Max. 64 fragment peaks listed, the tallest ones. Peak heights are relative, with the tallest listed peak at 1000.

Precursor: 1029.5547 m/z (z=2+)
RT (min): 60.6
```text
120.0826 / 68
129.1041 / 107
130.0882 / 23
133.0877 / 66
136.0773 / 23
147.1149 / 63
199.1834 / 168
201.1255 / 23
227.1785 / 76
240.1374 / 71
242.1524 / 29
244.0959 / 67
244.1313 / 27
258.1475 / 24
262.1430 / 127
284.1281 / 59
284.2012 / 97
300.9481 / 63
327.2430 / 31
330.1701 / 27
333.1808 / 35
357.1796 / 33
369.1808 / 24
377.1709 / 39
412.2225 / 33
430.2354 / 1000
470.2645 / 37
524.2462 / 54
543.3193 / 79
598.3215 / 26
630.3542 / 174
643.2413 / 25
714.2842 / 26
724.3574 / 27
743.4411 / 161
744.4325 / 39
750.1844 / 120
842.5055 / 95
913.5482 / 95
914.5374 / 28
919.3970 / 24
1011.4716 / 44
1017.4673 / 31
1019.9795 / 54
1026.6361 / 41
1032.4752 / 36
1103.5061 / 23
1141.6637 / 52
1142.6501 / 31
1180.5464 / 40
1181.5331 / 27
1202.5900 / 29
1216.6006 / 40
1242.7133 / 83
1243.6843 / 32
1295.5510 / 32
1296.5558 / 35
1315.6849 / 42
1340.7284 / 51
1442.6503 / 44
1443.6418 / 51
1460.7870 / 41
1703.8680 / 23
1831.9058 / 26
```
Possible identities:
- LIGADQW[+31.9898]TDLAVLSIPADK	0.90
Mods: dioxidation on W7; Chemical formula: C92H148N22O31; Calculated monoisotopic mass: 2057.0681 Da; Cleavages seen: 17 of 18; Source protein: Trypsin-like peptidase domain-containing protein (RAK27_14345, A0AAW9KCJ5); Location: 277-295; Order taken from the database: none
Assignments: 147.11 [y1] | 262.14 [y2] | 333.18 [y3] | 430.24 [y4] | 543.32 [y5] | 630.35 [y6] | 743.44 [y7] | 842.51 [y8] | 913.55 [y9] | 1026.64 [y10] | 1141.66 [y11] | 1242.71 [y12] | 1460.79 [y13] | 1703.87 [y15] | 227.18 [b2] | 284.20 [b3] | 470.26 [b5] | 598.32 [b6] | 1032.48 [b9] | 1216.60 [b11] | 1315.68 [b12] | 129.10 [y1-18] | 130.09 [y1-17] | 244.13 [y2-18] | 412.22 [y4-18] | 199.18 [a2] | 201.13 [int. LS] | 242.15 [int. IGA] | 244.10 [int. DQ] | 284.13 [int. PAD] | 330.17 [int. TDL] | 357.18 [int. IGAD]

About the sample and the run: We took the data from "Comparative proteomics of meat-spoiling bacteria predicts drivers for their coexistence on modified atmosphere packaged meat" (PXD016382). Sample conditions: material: bacterial cells; medium: meat simulation medium; time: exponential growth phase. Proteins were digested with trypsin. Spectra from Q Exactive HF-X, fragmentation method HCD.